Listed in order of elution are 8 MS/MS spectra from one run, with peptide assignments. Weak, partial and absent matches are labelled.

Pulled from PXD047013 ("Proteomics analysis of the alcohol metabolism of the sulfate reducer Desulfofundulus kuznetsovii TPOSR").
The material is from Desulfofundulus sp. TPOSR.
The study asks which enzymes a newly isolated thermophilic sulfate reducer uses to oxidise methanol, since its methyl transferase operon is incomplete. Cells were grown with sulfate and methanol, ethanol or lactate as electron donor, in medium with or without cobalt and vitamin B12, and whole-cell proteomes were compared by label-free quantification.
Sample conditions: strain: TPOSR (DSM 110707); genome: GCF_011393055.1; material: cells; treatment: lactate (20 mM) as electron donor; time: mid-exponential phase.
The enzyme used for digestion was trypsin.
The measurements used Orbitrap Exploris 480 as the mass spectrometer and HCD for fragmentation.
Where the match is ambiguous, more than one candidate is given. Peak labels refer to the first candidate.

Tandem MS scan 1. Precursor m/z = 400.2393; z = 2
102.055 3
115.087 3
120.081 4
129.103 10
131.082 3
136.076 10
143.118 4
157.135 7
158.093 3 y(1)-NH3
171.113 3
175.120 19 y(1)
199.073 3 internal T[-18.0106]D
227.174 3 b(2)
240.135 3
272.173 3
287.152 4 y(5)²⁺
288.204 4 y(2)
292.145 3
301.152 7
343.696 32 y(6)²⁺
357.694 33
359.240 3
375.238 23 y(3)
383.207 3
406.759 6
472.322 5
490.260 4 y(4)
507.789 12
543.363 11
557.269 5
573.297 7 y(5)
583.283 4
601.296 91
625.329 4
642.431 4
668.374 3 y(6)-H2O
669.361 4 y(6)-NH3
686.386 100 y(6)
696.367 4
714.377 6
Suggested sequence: LLT[-18.0106]DSIR
Confidence: 0.85

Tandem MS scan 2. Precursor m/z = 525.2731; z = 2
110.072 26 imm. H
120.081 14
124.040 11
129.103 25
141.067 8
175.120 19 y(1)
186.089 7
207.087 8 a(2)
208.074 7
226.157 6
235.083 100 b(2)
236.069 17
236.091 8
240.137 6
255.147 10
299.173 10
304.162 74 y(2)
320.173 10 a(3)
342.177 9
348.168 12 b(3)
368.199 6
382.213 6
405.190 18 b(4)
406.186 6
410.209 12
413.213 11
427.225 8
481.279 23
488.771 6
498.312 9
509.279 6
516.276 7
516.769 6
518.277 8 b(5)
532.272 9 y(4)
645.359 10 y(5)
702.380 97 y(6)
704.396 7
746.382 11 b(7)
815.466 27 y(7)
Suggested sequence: N[-17.0265]HLGLIDER
Confidence: 0.75

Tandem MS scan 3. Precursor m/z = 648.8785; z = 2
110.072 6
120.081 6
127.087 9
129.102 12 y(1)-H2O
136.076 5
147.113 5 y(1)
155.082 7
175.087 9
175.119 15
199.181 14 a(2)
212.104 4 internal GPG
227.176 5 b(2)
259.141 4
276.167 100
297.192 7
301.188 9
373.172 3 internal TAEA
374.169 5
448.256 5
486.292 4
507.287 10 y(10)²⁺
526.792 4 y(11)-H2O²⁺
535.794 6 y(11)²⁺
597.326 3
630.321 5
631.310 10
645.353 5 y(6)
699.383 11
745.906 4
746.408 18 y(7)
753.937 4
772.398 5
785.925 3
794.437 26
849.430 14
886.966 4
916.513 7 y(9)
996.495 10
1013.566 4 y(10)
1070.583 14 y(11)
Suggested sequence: LLGPGLTAEAVQK
Confidence: 0.90

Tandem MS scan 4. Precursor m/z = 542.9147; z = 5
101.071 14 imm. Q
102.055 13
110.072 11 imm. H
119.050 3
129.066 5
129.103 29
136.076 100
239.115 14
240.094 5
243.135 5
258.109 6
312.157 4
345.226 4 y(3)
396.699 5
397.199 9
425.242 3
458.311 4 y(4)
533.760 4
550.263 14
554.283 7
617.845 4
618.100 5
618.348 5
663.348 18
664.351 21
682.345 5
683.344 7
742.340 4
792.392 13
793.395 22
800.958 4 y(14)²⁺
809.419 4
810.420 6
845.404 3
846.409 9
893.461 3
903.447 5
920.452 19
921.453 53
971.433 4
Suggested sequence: LKPTINQWQPDIIHVHSPFLLGR at M+1
Confidence: 0.35

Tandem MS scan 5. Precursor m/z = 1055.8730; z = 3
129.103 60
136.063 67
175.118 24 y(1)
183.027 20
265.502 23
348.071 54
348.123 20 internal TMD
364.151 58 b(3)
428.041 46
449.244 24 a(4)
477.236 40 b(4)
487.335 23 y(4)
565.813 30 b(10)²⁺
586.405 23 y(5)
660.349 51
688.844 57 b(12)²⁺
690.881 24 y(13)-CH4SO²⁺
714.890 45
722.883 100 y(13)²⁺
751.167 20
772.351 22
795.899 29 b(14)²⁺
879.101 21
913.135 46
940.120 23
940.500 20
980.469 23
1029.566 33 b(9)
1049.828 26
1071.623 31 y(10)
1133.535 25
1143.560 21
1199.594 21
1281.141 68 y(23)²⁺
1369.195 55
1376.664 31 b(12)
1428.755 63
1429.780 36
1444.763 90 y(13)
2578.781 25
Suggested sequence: YAELKPDIVTMDITMPEM[+15.9949]DGIEAVKAIR
Confidence: 0.55
Could also be: YAELKPDIVTMDITM[+15.9949]PEMDGIEAVKAIR - 0.30

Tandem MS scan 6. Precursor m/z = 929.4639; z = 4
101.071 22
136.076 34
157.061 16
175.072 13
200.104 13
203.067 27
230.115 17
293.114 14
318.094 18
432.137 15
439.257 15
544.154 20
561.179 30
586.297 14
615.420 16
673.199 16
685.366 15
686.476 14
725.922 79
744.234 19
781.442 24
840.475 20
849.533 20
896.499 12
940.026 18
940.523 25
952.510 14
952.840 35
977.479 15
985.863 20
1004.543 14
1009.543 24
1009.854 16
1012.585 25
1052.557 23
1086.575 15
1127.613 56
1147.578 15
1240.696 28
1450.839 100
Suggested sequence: no peptide assigned

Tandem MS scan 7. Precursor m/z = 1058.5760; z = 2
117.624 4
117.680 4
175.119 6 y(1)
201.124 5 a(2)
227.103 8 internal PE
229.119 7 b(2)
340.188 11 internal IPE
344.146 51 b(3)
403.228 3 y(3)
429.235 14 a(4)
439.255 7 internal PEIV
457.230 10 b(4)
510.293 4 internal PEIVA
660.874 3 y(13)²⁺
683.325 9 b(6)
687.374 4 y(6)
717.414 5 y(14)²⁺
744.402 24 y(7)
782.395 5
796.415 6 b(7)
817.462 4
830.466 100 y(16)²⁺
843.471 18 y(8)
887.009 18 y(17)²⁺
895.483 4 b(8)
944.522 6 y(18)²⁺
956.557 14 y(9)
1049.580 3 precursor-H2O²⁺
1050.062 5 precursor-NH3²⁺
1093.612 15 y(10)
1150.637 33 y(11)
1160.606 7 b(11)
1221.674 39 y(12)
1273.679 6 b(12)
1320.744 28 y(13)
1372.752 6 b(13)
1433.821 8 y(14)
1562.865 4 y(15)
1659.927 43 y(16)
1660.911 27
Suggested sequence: VEDIPEIVAGHLVGGQVVER
Confidence: 0.99

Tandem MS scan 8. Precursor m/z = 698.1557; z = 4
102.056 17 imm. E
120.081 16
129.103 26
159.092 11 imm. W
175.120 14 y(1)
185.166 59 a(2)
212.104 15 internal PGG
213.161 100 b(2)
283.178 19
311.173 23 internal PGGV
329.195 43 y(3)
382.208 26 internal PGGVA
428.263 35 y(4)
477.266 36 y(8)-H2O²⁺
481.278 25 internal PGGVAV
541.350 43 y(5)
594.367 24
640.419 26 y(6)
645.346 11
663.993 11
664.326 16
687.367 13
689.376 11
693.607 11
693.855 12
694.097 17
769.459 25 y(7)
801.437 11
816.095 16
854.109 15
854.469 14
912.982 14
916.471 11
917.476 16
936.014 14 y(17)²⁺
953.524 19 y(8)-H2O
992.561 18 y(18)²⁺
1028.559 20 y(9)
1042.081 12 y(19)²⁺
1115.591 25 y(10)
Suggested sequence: VIIPGGVAVLSGKLQELSGW[+15.9949]EVLVGPR
Confidence: 0.40